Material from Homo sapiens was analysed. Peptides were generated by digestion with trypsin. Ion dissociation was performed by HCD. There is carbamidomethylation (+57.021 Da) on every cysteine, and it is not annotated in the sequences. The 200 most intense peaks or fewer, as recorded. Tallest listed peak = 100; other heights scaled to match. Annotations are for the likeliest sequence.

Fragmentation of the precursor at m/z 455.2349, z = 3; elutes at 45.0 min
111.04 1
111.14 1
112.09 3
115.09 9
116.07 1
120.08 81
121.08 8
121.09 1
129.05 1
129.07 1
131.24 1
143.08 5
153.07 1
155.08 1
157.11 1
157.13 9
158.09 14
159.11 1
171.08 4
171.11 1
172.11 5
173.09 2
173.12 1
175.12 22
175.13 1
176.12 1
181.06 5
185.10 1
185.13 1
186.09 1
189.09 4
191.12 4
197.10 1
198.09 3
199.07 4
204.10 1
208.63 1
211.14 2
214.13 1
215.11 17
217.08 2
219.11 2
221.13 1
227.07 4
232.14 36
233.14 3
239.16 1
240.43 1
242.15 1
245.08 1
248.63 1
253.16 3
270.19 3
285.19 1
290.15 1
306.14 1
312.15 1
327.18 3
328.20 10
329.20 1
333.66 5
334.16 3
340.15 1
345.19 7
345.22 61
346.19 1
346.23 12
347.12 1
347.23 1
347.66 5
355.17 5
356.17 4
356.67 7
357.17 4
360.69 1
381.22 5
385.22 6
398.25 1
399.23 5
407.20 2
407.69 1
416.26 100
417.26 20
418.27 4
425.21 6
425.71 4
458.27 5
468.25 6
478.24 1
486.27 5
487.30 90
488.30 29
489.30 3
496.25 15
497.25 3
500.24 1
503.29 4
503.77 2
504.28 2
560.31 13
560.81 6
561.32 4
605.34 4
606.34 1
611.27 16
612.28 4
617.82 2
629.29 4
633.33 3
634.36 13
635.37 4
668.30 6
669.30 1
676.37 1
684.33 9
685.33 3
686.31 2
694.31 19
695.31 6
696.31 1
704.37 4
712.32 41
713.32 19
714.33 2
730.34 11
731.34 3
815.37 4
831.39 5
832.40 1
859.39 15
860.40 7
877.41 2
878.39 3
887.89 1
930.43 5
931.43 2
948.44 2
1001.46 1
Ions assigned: y1 = 175.12 | y2 = 232.14 | y3 = 345.22 | y3²⁺ = 173.12 | y4 = 416.26 | y4²⁺ = 208.63 | y5 = 487.30 | y6 = 634.36 | y9²⁺ = 503.77 | y10²⁺ = 560.31 | y11²⁺ = 617.82 | b2 = 245.08 | b5 = 629.29 | b6 = 730.34 | b7 = 877.41 | b8 = 948.44 | y1-H2O = 157.11 | y1-NH3 = 158.09 | y2-H2O = 214.13 | y2-NH3 = 215.11 | y3-NH3 = 328.20 | y4-H2O = 398.25 | y4-NH3 = 399.23 | b2-H2O = 227.07 | b3-H2O = 340.15 | b4-H2O = 496.25 | b4-H2O²⁺ = 248.63 | b5-H2O = 611.27 | b5-H2O²⁺ = 306.14 | b6-H2O = 712.32 | b6-H2O²⁺ = 356.67 | b7-H2O = 859.39 | b8-H2O = 930.43 | b9-H2O = 1001.46 | a2 = 217.08 | AA-CO internal = 115.09 | AA internal = 143.08 | AL-CO internal = 157.13 | LG internal = 171.11 | AL internal = 185.13 | FA-CO internal = 191.12 | FA internal = 219.11 | ALG internal = 242.15 | LR internal = 270.19 | FAA internal = 290.15 | DLR internal = 385.22 | LRDT internal = 486.27 | immonium R-NH3 = 112.09 | immonium F = 120.08 | immonium F isotope = 121.08 | y1 isotope = 176.12 | y2 isotope = 233.14 | y3 isotope = 346.23 | y3 2nd isotope = 347.23 | b6-H2O²⁺ isotope = 357.17 | y4 isotope = 417.26 | y4 2nd isotope = 418.27 | y5 isotope = 488.30 | y5 2nd isotope = 489.30 | b4-H2O isotope = 497.25 | y9²⁺ isotope = 504.28 | y10²⁺ isotope = 560.81 | y10²⁺ 2nd isotope = 561.32 | b5-H2O isotope = 612.28 | y6 isotope = 635.37 | b6-H2O isotope = 713.32 | b6-H2O 2nd isotope = 714.33 | b6 isotope = 731.34 | b7-H2O isotope = 860.40 | b8-H2O isotope = 931.43
ID: EDLRDTFAALGR (almost certain)
Error: -4.6 ppm
Explained intensity: 80%
Backbone bonds with an ion: 10 of 11
Protein: Myosin regulatory light chain 10 (MYL10, Q9BUA6)
Residues: 107-118
Organism: Homo sapiens
Neutral mass: 1362.683 Da
Order not fixed by the main ion series: R4-D5